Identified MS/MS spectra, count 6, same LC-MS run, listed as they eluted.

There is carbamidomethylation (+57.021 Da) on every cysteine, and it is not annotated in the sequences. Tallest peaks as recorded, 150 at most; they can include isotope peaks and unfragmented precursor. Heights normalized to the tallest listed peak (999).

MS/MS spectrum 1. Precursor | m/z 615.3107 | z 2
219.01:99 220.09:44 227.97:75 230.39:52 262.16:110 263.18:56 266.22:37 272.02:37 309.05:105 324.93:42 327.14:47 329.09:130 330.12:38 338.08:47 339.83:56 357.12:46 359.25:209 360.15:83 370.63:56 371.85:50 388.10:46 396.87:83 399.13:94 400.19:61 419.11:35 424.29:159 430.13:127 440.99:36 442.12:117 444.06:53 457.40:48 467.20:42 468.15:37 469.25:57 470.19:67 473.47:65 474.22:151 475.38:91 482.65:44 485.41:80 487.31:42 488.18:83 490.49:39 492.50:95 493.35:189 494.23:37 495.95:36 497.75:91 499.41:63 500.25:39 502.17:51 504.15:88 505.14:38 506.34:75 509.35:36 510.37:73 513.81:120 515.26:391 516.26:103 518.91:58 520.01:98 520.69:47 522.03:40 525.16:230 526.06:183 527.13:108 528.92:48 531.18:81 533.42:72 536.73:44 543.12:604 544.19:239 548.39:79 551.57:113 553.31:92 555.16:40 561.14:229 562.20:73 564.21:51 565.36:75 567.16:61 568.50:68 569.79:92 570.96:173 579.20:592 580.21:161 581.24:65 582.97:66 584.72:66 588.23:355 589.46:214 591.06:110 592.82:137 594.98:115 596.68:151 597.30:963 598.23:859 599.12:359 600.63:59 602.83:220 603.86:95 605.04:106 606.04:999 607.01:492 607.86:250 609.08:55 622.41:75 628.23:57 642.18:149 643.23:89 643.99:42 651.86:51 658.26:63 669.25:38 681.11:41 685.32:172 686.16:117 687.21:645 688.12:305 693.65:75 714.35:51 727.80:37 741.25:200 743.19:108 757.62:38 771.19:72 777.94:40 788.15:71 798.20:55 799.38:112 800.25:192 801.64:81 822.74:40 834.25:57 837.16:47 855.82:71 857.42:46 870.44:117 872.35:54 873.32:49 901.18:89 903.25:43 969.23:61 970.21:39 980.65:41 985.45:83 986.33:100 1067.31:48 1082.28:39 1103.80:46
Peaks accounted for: y2 +SR = 262.16, y3 +P = 359.25, y4 +D = 474.22, y5 +N = 588.23, y6 +V = 687.21, y7 +L = 800.25, y8 +T = 901.18, y9++ +Q = 515.26, b3 +AEQ = 329.09, b4 +T = 430.13, b5 +L = 543.12, b6 +V = 642.18, y6-H2O = 669.25, b5-H2O = 525.16, precursor-H2O++ = 606.04, b5 13C = 544.19, y6 13C = 688.12
Best candidate: AEQTLVNDPSR
Confidence in the match: 0.99
Modifications: none | Monoisotopic mass: 1228.6048 Da | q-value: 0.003 | Stretches of unproven order: A1-E2, S10-R11

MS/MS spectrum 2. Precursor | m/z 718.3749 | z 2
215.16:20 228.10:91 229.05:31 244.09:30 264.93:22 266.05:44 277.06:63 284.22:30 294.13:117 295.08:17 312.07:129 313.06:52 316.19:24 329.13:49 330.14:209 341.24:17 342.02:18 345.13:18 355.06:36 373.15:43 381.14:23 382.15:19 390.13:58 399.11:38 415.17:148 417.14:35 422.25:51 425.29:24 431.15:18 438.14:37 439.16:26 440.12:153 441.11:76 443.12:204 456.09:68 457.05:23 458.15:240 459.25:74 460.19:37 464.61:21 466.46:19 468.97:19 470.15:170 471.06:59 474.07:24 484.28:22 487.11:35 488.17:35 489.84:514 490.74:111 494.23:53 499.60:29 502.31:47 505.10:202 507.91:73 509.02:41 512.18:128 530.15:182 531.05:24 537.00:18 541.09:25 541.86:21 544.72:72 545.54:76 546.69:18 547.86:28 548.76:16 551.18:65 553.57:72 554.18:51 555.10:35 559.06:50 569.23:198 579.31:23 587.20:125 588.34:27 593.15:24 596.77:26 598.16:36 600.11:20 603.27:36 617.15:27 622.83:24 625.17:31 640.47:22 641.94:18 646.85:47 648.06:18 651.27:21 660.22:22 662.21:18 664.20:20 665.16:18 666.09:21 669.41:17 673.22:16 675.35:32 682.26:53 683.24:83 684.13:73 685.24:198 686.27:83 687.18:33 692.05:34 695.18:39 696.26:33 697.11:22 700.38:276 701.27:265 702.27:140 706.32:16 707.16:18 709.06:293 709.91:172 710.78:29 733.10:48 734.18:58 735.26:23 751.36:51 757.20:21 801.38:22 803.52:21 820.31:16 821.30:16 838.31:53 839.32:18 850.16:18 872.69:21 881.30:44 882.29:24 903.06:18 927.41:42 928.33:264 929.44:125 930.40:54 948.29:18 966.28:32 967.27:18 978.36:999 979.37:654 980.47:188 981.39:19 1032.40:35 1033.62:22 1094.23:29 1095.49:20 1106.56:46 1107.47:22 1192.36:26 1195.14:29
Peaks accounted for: y2 +PK = 244.09, y3 +E = 373.15, y4 +P = 470.15, y5 +Q = 598.16, y6 +S = 685.24, y8 +PV = 881.30, y9 +P = 978.36, y9++ = 489.84, y10 +Q = 1106.56, b3 +ETV = 330.14, b4 +Q = 458.15, b7 +PPV = 751.36, b8 +S = 838.31, y3-H2O = 355.06, b3-H2O = 312.07, b4-H2O = 440.12, b4 13C = 459.25, y4 13C = 471.06, y6 13C = 686.27, b8 13C = 839.32, y8 13C = 882.29, y9 13C = 979.37, y10 13C = 1107.47
Best candidate: ETVQPPVSQPEPK
Confidence in the match: 0.99
Modifications: none | Monoisotopic mass: 1434.7355 Da | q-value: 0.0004 | Stretches of unproven order: E1-V3, P6-V7, P12-K13

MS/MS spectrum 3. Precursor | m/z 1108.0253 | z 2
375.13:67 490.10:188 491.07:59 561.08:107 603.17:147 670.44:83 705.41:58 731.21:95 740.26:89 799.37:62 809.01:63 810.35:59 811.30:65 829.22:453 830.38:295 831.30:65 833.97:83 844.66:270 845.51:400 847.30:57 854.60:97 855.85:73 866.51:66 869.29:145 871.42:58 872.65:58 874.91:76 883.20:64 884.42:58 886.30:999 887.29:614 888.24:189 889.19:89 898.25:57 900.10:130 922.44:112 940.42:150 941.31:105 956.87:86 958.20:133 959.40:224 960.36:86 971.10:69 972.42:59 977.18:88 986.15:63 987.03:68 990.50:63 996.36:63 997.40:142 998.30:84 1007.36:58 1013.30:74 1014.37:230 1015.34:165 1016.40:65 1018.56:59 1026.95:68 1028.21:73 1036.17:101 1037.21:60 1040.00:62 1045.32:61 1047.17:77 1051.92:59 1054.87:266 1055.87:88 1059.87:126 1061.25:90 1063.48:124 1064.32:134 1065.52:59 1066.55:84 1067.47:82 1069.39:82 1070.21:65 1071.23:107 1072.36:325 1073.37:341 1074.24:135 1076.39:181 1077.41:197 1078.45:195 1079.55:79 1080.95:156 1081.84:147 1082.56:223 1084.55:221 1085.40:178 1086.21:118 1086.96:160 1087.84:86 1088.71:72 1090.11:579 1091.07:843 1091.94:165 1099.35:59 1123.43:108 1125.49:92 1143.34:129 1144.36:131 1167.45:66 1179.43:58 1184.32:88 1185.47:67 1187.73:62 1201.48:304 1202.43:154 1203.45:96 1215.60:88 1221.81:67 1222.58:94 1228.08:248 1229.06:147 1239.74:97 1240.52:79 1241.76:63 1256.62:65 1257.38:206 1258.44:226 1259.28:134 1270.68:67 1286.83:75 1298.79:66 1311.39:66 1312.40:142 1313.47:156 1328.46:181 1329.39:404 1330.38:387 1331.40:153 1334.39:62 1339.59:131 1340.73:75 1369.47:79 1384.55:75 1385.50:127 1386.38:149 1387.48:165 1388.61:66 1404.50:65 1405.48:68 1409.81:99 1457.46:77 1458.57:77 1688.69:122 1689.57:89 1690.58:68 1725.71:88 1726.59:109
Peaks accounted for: y3 +EAR = 375.13, y4 +D = 490.10, y5 +L = 603.17, y7 +PE = 829.22, y8 +G = 886.30, y9 +Q = 1014.37, y10 +E = 1143.34, y11 +N = 1257.38, y12 +A = 1328.46, y13 +E = 1457.46, b9 = 958.20, b10 +N = 1072.36, b11 +E = 1201.48, b12 +Q = 1329.39, b16 = 1725.71, y7-H2O = 811.30, y9-H2O = 996.36, b7-H2O = 740.26, b9-H2O = 940.42, b11-NH3 = 1184.32, b12-NH3 = 1312.40, b13-NH3 = 1369.47, b8-H2O or y8-NH3 = 869.29, y4 13C = 491.07, y7 13C = 830.38, b9-H2O 13C = 941.31, y9 13C = 1015.34, b11-NH3 13C = 1185.47, b11 13C = 1202.43, b12 13C = 1330.38, y13 13C = 1458.57, b16 13C = 1726.59
Best candidate: ATLTELEEANEQGPELDEAR
Confidence in the match: 0.90
Modifications: none | Monoisotopic mass: 2214.0288 Da | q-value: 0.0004 | Stretches of unproven order: A1-E7, P14-E15, E18-R20

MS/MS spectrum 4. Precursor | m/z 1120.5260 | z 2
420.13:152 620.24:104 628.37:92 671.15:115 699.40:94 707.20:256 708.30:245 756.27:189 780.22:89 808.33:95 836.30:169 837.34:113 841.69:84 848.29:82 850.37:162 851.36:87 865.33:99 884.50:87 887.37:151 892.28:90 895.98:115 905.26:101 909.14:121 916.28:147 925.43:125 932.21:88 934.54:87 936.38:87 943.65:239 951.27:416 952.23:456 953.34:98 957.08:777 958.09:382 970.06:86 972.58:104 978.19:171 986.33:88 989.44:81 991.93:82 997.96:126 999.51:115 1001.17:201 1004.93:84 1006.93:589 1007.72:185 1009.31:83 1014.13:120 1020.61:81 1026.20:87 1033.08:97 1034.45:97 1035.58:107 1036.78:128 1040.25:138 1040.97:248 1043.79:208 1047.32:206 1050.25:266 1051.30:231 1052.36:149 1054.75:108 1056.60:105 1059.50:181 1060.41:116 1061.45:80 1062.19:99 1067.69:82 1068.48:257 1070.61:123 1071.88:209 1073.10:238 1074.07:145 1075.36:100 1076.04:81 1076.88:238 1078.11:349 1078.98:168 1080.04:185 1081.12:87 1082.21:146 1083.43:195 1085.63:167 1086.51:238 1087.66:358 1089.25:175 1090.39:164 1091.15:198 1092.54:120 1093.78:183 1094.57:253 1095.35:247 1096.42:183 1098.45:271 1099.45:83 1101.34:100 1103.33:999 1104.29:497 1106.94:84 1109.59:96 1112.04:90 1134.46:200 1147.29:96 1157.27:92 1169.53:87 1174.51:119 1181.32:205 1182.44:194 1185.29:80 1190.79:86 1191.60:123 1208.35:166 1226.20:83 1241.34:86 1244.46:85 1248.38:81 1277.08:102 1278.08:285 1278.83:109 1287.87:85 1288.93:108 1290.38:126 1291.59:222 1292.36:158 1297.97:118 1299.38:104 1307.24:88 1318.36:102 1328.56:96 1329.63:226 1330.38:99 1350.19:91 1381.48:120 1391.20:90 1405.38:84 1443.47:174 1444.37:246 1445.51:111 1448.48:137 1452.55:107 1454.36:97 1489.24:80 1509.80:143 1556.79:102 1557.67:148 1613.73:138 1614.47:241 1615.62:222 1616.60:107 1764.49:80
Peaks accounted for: y4 = 420.13, y6 +SL = 620.24, y7 +S = 707.20, y8 +E = 836.30, y9 +D = 951.27, y10 +V = 1050.25, y11 +M = 1181.32, y12 +F = 1328.56, y15 +GNN = 1613.73, y19++ = 1006.93, b10 = 1059.50, b8-H2O = 780.22, y8 13C = 837.34, b10 13C = 1060.41
Best candidate: VELGDLGNNFMVDESSLGESK
Confidence in the match: 0.90
Modifications: none | Monoisotopic mass: 2239.0314 Da | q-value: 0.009 | Stretches of unproven order: V1-E2, L3-L6, G7-N9, S16-L17, G18-K21

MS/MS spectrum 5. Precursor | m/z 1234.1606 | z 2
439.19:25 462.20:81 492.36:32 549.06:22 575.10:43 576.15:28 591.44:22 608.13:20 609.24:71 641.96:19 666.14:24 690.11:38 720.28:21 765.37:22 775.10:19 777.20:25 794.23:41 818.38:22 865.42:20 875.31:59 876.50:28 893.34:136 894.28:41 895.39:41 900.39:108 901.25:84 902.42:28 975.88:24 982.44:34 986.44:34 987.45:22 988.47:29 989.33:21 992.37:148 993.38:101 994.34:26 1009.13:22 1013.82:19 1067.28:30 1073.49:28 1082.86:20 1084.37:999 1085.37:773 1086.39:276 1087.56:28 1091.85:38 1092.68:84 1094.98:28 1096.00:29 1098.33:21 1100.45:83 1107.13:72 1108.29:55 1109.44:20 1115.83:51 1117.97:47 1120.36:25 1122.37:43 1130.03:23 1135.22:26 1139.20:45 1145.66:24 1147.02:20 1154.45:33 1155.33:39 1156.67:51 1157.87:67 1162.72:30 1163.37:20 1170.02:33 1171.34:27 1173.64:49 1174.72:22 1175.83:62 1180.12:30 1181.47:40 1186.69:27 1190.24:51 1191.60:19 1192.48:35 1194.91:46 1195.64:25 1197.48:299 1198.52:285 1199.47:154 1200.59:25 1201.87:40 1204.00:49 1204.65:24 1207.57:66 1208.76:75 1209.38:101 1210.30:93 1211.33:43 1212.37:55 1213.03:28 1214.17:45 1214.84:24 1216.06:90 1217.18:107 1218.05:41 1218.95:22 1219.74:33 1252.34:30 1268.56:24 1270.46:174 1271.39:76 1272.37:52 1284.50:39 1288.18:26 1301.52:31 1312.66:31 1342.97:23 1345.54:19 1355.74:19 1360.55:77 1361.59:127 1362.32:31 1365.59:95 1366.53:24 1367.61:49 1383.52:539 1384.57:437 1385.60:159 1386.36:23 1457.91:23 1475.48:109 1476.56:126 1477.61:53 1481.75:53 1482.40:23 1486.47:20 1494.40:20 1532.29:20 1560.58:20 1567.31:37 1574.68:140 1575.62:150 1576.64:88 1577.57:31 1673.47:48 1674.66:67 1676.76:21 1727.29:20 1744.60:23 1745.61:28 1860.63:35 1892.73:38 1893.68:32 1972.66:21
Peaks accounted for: y4 = 462.20, y5 +L = 575.10, y6 +D = 690.11, y8 +PL = 900.39, y10 +PS = 1084.37, y11 +L = 1197.48, y12 +Y = 1360.55, y13 +D = 1475.48, y14 +V = 1574.68, b6 = 608.13, b8 +DA = 794.23, b9 +V = 893.34, b10 +V = 992.37, b12 +DY = 1270.46, b13 +L = 1383.52, b18 = 1892.73, b8-NH3 = 777.20, b9-H2O = 875.31, b13-H2O = 1365.59, a9 = 865.42, b9-H2O 13C = 876.50, b9 13C = 894.28, b10 13C = 993.38, y10 13C = 1085.37, y11 13C = 1198.52, b12 13C = 1271.39, b13 13C = 1384.57, y14 13C = 1575.62, b18 13C = 1893.68
Best candidate: GVQPLLDAVVDYLPSPLDLPSMK
Confidence in the match: 0.99
Modifications: none | Monoisotopic mass: 2466.3080 Da | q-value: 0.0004 | Stretches of unproven order: G1-L6, D7-A8, P14-S15, P16-L17, P20-K23

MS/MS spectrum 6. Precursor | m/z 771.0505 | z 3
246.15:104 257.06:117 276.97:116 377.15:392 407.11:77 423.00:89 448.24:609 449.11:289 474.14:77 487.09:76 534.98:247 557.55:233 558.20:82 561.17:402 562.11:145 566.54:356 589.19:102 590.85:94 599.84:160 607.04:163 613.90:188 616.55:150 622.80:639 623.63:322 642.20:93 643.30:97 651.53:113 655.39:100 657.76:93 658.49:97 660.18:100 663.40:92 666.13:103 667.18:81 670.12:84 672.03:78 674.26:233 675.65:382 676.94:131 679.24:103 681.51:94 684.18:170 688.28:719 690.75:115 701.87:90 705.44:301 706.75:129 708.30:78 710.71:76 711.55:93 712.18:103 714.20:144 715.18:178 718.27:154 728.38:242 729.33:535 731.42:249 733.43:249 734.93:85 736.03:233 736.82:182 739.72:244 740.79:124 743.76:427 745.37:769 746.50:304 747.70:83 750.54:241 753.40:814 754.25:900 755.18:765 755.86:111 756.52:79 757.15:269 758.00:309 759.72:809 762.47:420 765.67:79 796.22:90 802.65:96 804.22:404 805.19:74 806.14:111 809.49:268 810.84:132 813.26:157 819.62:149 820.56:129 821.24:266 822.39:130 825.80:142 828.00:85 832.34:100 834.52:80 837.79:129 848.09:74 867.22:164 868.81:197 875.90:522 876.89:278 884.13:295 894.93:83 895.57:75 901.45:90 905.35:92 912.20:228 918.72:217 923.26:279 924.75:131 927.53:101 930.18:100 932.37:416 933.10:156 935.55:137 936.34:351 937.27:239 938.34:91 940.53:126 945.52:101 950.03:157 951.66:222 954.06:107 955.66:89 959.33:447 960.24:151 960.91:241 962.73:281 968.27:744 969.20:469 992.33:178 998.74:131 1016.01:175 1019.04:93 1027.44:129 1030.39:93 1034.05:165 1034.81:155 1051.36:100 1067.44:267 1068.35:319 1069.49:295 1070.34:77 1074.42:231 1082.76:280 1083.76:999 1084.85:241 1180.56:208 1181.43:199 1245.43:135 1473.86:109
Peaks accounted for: y2 +VK = 246.15, y3 +M = 377.15, y4 +A = 448.24, y5 +I = 561.17, y6 +L = 674.26, y7 +F = 821.24, y8 +D = 936.34, y9 +M = 1067.44, y10 +L = 1180.56, y10++ = 590.85, y11++ +E = 655.39, y13++ +PT = 754.25, b2 +KQ = 257.06, b4 +DD = 487.09, b7 +GPY = 804.22, b10++ +PTE = 566.54, b11++ +L = 622.80, b12++ +M = 688.28, b15++ +DFL = 875.90, b16++ +I = 932.37, b17++ +A = 968.27, y5 13C = 562.11, b7 13C = 805.19, y7 13C = 822.39, y8 13C = 937.27
Best candidate: KQDDGPYPTELMDFLIAMVK
Confidence in the match: 0.99
Modifications: none | Monoisotopic mass: 2310.1276 Da | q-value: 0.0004 | Stretches of unproven order: K1-Q2, G5-Y7, P8-T9, V19-K20

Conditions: Enzyme: trypsin. The spectra were recorded with CID fragmentation. The fragment scans are low resolution (about ±0.5 m/z).